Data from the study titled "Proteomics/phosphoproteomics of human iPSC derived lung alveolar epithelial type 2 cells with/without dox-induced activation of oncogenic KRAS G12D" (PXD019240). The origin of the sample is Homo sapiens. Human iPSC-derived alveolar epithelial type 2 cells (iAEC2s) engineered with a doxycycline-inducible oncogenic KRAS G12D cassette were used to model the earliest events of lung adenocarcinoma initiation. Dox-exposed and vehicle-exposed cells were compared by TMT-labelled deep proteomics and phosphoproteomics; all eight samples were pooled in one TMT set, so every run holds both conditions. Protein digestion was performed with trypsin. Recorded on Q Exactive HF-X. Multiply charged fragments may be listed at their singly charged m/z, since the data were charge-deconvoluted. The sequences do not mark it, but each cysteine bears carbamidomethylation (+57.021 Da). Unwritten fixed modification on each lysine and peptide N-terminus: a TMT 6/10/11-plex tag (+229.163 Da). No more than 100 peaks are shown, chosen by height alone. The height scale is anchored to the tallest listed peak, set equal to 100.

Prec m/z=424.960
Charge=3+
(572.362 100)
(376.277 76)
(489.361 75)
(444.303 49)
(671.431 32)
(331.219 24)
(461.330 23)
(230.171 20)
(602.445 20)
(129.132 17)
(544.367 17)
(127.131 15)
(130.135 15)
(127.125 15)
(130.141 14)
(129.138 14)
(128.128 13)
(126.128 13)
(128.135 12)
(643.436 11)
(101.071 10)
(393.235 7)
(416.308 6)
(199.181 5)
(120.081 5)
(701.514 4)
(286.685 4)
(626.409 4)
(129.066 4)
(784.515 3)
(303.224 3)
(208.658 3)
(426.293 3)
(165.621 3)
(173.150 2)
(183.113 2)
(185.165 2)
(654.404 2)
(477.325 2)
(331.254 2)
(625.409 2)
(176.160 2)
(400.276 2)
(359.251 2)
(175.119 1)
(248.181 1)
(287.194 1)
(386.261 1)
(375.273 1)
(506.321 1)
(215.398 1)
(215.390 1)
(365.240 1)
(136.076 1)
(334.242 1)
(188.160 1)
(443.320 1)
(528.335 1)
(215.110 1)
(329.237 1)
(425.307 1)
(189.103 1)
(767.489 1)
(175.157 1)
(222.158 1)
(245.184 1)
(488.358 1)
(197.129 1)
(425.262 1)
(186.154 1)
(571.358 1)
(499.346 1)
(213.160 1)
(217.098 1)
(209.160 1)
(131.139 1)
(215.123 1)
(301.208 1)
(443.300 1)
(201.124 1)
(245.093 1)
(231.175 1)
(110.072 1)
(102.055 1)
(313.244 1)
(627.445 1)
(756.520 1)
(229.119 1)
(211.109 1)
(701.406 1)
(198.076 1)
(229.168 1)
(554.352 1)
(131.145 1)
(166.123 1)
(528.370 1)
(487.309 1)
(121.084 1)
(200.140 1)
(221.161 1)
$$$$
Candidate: TLQVLIK (confidence 50%) or TIQVILK (confidence 50%)
The I/L forms fit the peaks equally well.
Observed mass: 1271.858 Da
Peak assignments, assuming the first:
mz,ion
101.071,immonium Q
126.128,reporter ion
127.125,reporter ion
127.131,reporter ion
128.128,reporter ion
128.135,reporter ion
129.132,reporter ion
129.138,reporter ion
130.135,reporter ion
130.141,reporter ion
131.139,reporter ion
131.145,reporter ion
185.165,int VL-CO
213.160,int VL
230.171,intact tag
231.175,intact tag M+1
245.184,y2(2+)
303.224,a1
331.219,b1
359.251,y1-NH3
376.277,y1
416.308,a2
444.303,b2
489.361,y2
544.367,a3
554.352,b3-H2O
572.362,b3
602.445,y3
643.436,a4
654.404,b4-NH3
671.431,b4
701.514,y4
756.520,a5
767.489,b5-NH3
784.515,b5